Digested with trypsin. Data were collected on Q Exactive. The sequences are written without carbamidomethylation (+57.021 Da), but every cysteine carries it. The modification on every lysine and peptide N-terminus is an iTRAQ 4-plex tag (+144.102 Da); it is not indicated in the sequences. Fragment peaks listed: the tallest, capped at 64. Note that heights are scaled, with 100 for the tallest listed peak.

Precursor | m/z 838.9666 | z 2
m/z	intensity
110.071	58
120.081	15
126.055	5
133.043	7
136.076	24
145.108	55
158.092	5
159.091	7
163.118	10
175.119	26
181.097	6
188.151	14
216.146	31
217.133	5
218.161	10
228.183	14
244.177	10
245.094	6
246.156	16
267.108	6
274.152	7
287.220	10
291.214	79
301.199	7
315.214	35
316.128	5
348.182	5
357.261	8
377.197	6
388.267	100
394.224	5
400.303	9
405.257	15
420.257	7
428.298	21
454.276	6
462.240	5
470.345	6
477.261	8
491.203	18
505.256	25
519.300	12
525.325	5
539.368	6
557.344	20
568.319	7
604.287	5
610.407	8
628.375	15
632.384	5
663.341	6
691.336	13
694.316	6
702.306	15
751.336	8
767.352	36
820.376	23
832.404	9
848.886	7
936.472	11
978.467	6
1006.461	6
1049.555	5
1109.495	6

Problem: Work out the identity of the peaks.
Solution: 291.214 y1+; 405.257 y2+; 519.300 y3+; 632.384 y4+; 936.472 y7+; 1049.555 y8+; 216.146 b1+; 315.214 b2+; 428.298 b3+; 557.344 b4+; 628.375 b5+; 188.151 a1+; 287.220 a2+; 400.303 a3+; 133.043 Imm-C(cam); 145.108 cleaved tag

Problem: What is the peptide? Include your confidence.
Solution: AVLEALGSCLNNK
ID confidence: high, 99%
Next best: none close

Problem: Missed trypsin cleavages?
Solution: No.

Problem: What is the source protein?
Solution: Serine hydroxymethyltransferase, cytosolic (Shmt1, P50431), residues 54 to 66.

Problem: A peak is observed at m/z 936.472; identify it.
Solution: Peak m/z 936.472 -> y7+: the last 7 residues (GSCLNNK), charge 1+.

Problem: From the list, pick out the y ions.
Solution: y1, y2, y3, y4, y7 and y8.